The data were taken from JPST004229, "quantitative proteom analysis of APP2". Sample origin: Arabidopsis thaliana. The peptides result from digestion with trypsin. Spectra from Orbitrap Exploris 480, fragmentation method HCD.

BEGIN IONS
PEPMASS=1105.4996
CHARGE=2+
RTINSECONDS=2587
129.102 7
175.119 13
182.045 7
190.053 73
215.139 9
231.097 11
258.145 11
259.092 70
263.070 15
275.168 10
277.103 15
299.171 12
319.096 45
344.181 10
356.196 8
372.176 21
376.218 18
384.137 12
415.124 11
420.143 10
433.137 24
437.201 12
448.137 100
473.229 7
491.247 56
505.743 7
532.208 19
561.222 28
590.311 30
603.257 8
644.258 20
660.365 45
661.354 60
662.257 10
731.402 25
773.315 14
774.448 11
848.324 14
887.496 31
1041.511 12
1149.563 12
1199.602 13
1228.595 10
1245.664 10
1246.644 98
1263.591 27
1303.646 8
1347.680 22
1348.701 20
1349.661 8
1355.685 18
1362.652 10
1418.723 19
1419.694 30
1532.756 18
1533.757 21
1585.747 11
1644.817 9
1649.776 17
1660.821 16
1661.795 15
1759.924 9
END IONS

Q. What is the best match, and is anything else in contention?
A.
1) (+42.01)-M(+15.99)EEITEGVNNM(+15.99)NLAVDTQK: 99%

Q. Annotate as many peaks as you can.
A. 448.137 b3 | 190.053 b1 | 259.092 internal EE | 661.354 y6 | 491.247 y4 | 319.096 b2 | 1419.694 y13 | 590.311 y5 | 561.222 b4 | 1263.591 y11 | 372.176 internal EEI | 644.258 b5-18 | 376.218 y3 | 1355.685 y13-64 | 1649.776 y15 | 848.324 b7 | 773.315 b6-18 | 1199.602 y11-64 | 299.171 internal NLA | 1149.563 y10 | 384.137 b3-64 | 231.097 internal TE | 258.145 y2-17 | 774.448 y7 | 275.168 y2 | 662.257 b5 | 1362.652 y12 | 344.181 internal EIT | 420.143 a3 | 215.139 internal IT | 473.229 y4-18 | 129.102 y1-18

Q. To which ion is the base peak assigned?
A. At m/z 448.137 the ion is b3, which denotes the first 3 residues (MEE), charge 1+.